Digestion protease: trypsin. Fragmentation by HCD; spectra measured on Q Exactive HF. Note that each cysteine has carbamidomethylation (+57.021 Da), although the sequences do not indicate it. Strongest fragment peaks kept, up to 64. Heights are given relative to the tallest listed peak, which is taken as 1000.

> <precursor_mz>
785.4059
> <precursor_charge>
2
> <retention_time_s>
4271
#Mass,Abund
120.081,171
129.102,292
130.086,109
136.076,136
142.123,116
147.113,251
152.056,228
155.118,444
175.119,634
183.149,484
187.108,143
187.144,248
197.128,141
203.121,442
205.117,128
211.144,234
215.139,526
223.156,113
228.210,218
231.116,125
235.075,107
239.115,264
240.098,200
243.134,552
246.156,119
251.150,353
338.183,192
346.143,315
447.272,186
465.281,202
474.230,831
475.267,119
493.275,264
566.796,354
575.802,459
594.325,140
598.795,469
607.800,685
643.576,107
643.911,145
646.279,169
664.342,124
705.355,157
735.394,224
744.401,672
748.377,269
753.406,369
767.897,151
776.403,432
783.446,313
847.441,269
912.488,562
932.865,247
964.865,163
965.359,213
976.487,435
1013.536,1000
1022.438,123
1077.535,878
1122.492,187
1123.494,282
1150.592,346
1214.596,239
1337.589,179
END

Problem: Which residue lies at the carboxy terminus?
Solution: Arginine, written R.

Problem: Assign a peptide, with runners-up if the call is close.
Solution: ELLHTEVQNLM(+15.99)AR
Conf.: 0.99
Competing matches: -

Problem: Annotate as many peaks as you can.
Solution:
y1+: 175.119
a2+: 215.139
b2+: 243.134
y2+: 246.156
a4+: 465.281
b4-H2O+: 475.267
b4+: 493.275
y10-CH4SO++: 575.802
b5+: 594.325
y10-H2O++: 598.795
y10++: 607.800
y11++: 664.342
b6-H2O+: 705.355
y6+: 748.377
precursor-CH4SO++: 753.406
precursor-H2O++: 776.403
y7-CH4SO+: 783.446
y7+: 847.441
y8-CH4SO+: 912.488
y8+: 976.487
y9-CH4SO+: 1013.536
y9+: 1077.535
y10-CH4SO+: 1150.592
y10+: 1214.596

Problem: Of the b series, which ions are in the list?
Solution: b2, b4 and b5.

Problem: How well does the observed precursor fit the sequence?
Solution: Since the calculated m/z is 785.4063, the error works out to -0.5 ppm.

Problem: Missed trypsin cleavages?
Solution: None present.

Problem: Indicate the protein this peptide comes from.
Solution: Serine/threonine-protein kinase ULK3 (ULK3, Q6PHR2), residues 424 to 436.